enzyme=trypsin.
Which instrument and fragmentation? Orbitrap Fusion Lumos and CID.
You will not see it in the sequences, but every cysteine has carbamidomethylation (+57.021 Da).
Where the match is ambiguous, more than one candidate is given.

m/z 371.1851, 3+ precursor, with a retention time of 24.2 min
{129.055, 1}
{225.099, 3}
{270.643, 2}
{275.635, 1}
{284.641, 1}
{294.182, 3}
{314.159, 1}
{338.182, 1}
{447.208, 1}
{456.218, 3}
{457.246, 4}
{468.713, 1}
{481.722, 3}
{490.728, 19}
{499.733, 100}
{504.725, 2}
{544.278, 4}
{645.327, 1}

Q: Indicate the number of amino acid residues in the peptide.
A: Residue count: 9.

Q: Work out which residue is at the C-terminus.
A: K (lysine).

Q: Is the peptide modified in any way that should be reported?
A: Modifications to report: none.

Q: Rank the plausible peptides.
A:
1. ISHETSYFK: confident

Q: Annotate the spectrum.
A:
225.099  int(SH)
275.635  b5-H2O++
284.641  b5++
294.182  y2
314.159  y5-H2O++
338.182  b3
447.208  y7-H2O++
456.218  y7++
457.246  y3
490.728  y8-H2O++
499.733  y8++
544.278  y4
645.327  y5

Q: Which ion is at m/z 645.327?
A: At m/z 645.327: y5, corresponding to the last 5 residues (TSYFK), charge 1+.

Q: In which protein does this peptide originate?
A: Serine-repeat antigen protein 6 (SERA6, Q9TY96), residues 752 to 760.

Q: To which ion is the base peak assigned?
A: m/z 499.733 is labelled y8++, which refers to the last 8 residues (SHETSYFK), charge 2+.